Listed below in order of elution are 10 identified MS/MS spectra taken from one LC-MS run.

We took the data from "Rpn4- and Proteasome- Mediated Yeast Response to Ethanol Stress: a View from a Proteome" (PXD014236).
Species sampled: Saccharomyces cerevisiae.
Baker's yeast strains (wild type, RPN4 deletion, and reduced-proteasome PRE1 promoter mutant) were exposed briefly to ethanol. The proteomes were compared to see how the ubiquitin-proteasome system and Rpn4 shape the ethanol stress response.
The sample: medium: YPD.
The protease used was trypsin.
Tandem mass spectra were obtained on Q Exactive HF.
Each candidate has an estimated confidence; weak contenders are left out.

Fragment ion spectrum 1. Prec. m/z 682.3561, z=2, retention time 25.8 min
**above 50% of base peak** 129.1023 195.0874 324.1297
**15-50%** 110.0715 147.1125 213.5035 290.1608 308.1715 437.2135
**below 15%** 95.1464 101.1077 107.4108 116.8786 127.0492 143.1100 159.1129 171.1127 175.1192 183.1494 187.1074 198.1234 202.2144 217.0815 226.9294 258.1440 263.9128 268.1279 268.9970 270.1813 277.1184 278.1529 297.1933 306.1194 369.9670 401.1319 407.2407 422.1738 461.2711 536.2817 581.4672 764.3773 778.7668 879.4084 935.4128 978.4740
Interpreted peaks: 147.1125 is y1, 461.2711 is y4, 764.3773 is y7, 879.4084 is y8, 978.4740 is y9, 129.1023 is y1-18, 198.1234 is b2-18, 297.1933 is b3-18, 101.1077 is a1
Likeliest peptide: KSVAVDSSESNLK
Estimated confidence: high
Modified residues: none
Calculated mass: 1362.6991 Da
Precursor error: -1.0 ppm
Stretches of unproven order: K1-A4, S7-E9, S10-L12

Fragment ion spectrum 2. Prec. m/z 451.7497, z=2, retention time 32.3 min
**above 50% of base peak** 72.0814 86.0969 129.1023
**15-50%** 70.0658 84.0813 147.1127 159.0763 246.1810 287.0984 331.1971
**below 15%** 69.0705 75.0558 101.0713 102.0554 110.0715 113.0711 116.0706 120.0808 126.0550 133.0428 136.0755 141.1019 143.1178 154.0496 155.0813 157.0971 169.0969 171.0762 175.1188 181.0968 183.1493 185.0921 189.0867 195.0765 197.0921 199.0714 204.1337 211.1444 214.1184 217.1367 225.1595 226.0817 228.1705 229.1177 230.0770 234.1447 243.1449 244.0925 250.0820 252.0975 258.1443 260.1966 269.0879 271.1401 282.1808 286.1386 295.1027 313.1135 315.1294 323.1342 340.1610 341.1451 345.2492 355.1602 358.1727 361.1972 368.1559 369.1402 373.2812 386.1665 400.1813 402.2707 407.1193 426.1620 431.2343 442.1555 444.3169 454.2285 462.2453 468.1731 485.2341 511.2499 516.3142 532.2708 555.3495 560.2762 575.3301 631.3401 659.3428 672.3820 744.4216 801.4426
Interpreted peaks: 147.1127 is y1, 246.1810 is y2, 345.2492 is y3, 402.2707 is y4, 516.3142 is y5, 631.3401 is y6, 744.4216 is y7, 801.4426 is y8, 159.0763 is b2, 129.1023 is y1-18, 228.1705 is y2-18, 271.1401 is int NGV, 286.1386 is int GID, 287.0984 is int DNG, 386.1665 is int DNGV, 400.1813 is int GIDN, 72.0814 is Imm-V, 84.0813 is Imm-K-17, 86.0969 is Imm-L/I
Likeliest peptide: TGIDNGVVK
Estimated confidence: very high
Modified residues: none
Calculated mass: 901.4869 Da
Precursor error: -2.3 ppm
Stretches of unproven order: none

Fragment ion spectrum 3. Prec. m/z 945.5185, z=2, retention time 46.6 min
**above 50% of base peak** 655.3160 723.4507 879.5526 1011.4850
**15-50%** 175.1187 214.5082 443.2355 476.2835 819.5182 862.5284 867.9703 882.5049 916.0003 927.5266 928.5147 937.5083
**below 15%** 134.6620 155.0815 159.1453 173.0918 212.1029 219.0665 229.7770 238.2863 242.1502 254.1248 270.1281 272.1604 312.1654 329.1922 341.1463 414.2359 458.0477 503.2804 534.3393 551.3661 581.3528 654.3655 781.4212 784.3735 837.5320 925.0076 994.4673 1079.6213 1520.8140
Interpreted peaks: 175.1187 is y1, 329.1922 is y3, 879.5526 is y8, 173.0918 is b2, 443.2355 is b4, 655.3160 is b6, 1011.4850 is b9, 781.4212 is b14^2, 312.1654 is y3-17, 581.3528 is y5-17, 862.5284 is y8-17, 155.0815 is b2-18, 242.1502 is int QI, 341.1463 is int PDQ, 551.3661 is int PAILR
Likeliest peptide: ATNRPDQIDPAILRPGR
Estimated confidence: high
Modified residues: none
Calculated mass: 1889.0231 Da
Precursor error: -0.4 ppm
Stretches of unproven order: A1-T2, N3-R4, P5-D6, Q7-D9, P10-R14, P15-G16

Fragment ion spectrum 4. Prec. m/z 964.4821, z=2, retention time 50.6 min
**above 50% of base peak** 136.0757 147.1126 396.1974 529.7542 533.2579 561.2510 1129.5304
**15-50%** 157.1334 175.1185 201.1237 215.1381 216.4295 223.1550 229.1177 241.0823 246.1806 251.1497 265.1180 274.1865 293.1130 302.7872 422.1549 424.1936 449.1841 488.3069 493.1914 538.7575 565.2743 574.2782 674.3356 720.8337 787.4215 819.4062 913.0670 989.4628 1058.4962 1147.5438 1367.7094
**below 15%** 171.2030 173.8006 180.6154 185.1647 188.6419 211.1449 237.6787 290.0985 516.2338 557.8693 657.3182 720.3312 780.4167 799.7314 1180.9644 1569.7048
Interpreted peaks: 147.1126 is y1, 246.1806 is y2, 488.3069 is y4, 780.4167 is y6, 424.1936 is b4, 561.2510 is b5, 674.3356 is b6, 787.4215 is b7, 538.7575 is b10^2, 1147.5438 is b11, 574.2782 is b11^2, 720.3312 is b13^2, 1058.4962 is b10-18, 529.7542 is b10-18^2, 1129.5304 is b11-18, 565.2743 is b11-18^2, 396.1974 is a4, 533.2579 is a5, 201.1237 is int LS, 223.1550 is int HL-28, 251.1497 is int HL, 265.1180 is int YE-28, 290.0985 is int SDS, 293.1130 is int YE, 422.1549 is int YEE, 493.1914 is int AYEE, 136.0757 is Imm-Y, 720.8337 is b13^2+i
Likeliest peptide: ATNHHLLSDSAYEELVK picked at isotope +1
Estimated confidence: very high
Modified residues: none
Calculated mass: 1925.9483 Da
Stretches of unproven order: A1-H4, S8-S10, Y12-E13, E14-L15

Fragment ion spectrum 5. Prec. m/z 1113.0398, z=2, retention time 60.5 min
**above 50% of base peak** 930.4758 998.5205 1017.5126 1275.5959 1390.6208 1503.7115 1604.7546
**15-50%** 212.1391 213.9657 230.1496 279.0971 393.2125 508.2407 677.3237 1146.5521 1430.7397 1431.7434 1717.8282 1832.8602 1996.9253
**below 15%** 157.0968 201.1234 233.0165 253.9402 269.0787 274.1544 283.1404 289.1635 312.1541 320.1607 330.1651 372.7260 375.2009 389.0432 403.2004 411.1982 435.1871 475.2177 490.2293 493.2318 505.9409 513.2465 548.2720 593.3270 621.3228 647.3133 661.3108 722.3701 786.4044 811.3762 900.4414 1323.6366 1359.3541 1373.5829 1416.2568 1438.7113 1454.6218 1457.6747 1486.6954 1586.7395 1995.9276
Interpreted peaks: 677.3237 is y6, 930.4758 is y8, 1017.5126 is y9, 1146.5521 is y10, 1275.5959 is y11, 1390.6208 is y12, 1503.7115 is y13, 1604.7546 is y14, 1717.8282 is y15, 1832.8602 is y16, 1995.9276 is y17, 230.1496 is b2, 393.2125 is b3, 508.2407 is b4, 621.3228 is b5, 722.3701 is b6, 1373.5829 is y12-17, 1586.7395 is y14-18, 212.1391 is b2-18, 375.2009 is b3-18, 490.2293 is b4-18, 593.3270 is a5, 279.0971 is int YD, 283.1404 is int PGQ, 312.1541 is int DIT-18, 330.1651 is int DIT, 411.1982 is int PGQQ, 493.2318 is int YDIT
Likeliest peptide: TKYDITIDEESPRPGQQTF
Estimated confidence: very high
Modified residues: none
Calculated mass: 2224.0648 Da
Precursor error: +0.1 ppm
Stretches of unproven order: T1-K2, P12-R13, P14-F19

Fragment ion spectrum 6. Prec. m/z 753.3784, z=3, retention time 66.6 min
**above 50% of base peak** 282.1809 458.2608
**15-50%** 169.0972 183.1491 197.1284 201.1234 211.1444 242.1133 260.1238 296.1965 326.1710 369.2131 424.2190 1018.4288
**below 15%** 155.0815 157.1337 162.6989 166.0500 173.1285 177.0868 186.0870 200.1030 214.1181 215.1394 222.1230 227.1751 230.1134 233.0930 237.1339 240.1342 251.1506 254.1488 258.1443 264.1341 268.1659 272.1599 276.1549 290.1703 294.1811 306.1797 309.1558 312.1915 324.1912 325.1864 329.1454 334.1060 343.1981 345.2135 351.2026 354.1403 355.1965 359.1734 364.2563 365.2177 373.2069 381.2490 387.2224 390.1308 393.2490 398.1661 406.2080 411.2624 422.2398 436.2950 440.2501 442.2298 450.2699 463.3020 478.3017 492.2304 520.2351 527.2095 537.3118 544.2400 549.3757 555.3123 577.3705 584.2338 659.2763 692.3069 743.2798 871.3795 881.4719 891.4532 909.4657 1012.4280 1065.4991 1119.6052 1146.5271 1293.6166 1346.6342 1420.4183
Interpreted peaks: 276.1549 is y2, 492.2304 is y4, 692.3069 is y6, 1018.4288 is y9, 1146.5271 is y10, 1346.6342 is y12, 227.1751 is b2, 258.1443 is y2-18
Likeliest peptide: LLQTPIDMSLKPNDAESEKE
Estimated confidence: high
Modified residues: none
Calculated mass: 2257.1148 Da
Precursor error: -0.6 ppm
Stretches of unproven order: Q3-M8, S9-L10, P12-D14, A15-E16, S17-E18, K19-E20

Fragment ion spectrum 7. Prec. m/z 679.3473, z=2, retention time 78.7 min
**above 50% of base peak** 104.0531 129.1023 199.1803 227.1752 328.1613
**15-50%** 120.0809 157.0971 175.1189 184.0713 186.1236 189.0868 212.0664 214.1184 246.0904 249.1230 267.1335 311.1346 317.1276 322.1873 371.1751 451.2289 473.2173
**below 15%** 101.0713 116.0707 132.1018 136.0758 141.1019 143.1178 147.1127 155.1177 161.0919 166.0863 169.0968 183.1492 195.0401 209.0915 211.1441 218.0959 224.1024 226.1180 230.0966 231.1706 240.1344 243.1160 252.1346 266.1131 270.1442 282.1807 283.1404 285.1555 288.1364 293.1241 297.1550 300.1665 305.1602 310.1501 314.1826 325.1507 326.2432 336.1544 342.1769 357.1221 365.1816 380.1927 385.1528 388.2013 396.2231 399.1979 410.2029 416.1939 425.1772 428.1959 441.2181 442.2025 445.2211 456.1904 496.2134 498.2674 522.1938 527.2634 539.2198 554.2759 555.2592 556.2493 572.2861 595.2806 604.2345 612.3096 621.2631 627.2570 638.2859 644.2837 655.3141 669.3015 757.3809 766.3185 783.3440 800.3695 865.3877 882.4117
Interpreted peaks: 132.1018 is y1, 231.1706 is y2, 157.0971 is b2, 288.1364 is b3, 473.2173 is b5, 572.2861 is b6, 800.3695 is b8, 385.1528 is b4-17, 456.1904 is b5-17, 554.2759 is b6-18, 555.2592 is b6-17, 669.3015 is b7-17, 783.3440 is b8-17, 882.4117 is b9-17, 129.1023 is a2, 445.2211 is a5, 104.0531 is Imm-M
Likeliest peptide: GVMNAVNNVNNVI
Estimated confidence: high
Modified residues: none
Calculated mass: 1356.6820 Da
Precursor error: -1.4 ppm
Stretches of unproven order: G1-V2, N4-A5, V9-N11

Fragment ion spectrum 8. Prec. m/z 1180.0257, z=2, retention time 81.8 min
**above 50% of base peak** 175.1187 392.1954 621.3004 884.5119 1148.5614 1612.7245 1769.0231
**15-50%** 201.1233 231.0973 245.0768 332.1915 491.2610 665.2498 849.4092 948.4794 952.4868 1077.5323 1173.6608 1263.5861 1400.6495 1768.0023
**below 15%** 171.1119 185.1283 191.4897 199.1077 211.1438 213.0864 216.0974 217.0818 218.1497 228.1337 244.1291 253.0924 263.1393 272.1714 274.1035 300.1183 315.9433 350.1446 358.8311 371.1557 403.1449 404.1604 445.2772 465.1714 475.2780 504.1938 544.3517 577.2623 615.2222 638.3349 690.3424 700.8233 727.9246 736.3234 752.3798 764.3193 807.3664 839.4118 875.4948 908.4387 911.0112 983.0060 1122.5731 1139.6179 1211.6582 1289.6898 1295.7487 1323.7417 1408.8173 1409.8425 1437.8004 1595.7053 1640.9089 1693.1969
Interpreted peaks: 175.1187 is y1, 621.3004 is y5, 736.3234 is y6, 849.4092 is y7, 948.4794 is y8, 1077.5323 is y9, 1148.5614 is y10, 1263.5861 is y11, 1400.6495 is y12, 700.8233 is y12^2, 1612.7245 is y14, 231.0973 is b2, 504.1938 is b5, 404.1604 is y3-17, 1595.7053 is y14-17, 213.0864 is b2-18, 300.1183 is b3-18, 371.1557 is b4-18, 615.2222 is b6-18, 201.1233 is int SI, 211.1438 is int LP, 217.0818 is int ES, 245.0768 is int DE, 253.0924 is int DH, 274.1035 is int SAD, 350.1446 is int PDH, 403.1449 is int ESAD, 465.1714 is int PDHD, 665.2498 is int PDHDAE
Likeliest peptide: TESADELPDHDAEVLDSIMDR picked at isotope +1
Estimated confidence: very high
Modified residues: none
Calculated mass: 2357.0329 Da
Stretches of unproven order: T1-E2, S3-D5, E6-L7, P8-D9, S17-D20

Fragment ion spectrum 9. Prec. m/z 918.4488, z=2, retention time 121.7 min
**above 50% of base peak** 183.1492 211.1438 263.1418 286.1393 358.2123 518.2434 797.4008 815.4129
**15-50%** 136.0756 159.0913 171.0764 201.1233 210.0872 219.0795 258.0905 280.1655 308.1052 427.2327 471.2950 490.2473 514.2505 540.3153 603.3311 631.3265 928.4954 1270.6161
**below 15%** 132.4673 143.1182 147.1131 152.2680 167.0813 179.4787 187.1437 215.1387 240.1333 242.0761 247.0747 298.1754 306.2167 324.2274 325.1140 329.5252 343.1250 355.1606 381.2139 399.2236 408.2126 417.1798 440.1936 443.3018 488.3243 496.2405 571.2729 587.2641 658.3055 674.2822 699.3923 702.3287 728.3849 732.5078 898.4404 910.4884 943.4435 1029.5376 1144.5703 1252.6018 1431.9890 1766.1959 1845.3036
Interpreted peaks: 263.1418 is y2, 211.1438 is b2, 324.2274 is b3, 471.2950 is b4, 631.3265 is b5, 728.3849 is b6, 815.4129 is b7, 928.4954 is b8, 1029.5376 is b9, 1144.5703 is b10, 417.1798 is y4-18, 306.2167 is b3-18, 797.4008 is b7-18, 910.4884 is b8-18, 1270.6161 is b12-18, 183.1492 is a2, 443.3018 is a4, 603.3311 is a5, 280.1655 is int PSL-18, 286.1393 is int IGD, 298.1754 is int PSL, 358.2123 is int PIF, 399.2236 is int PSLT, 514.2505 is int PSLTD, 518.2434 is int PIFC(+57.02), 571.2729 is int PSLTDG, 702.3287 is int PIFC(+57.02)PS
Likeliest peptide: IPIFC(+57.02)PSLTDGSIGDML
Estimated confidence: very high
Modified residues: carbamidomethylation on C5
Calculated mass: 1834.8845 Da
Precursor error: -0.8 ppm
Stretches of unproven order: I1-P2, G11-D15, M16-L17

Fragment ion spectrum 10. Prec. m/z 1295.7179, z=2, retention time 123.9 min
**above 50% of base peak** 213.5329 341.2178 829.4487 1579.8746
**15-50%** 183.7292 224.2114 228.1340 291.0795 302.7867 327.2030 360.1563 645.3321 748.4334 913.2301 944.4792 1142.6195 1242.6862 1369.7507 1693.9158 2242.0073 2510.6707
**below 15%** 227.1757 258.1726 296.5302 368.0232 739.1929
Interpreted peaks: 645.3321 is y6, 829.4487 is y8, 944.4792 is y9, 1142.6195 is y11, 1369.7507 is y13, 1579.8746 is y15, 1693.9158 is y16, 227.1757 is b2, 341.2178 is b3, 228.1340 is int IN, 327.2030 is int INV
Likeliest peptide: IINVLTDQNPIQVVVDAITNTGPR
Estimated confidence: high
Modified residues: none
Calculated mass: 2589.4126 Da
Precursor error: +3.3 ppm
Stretches of unproven order: V4-Q8, P10-I11, Q12-V13, A17-I18, T19-R24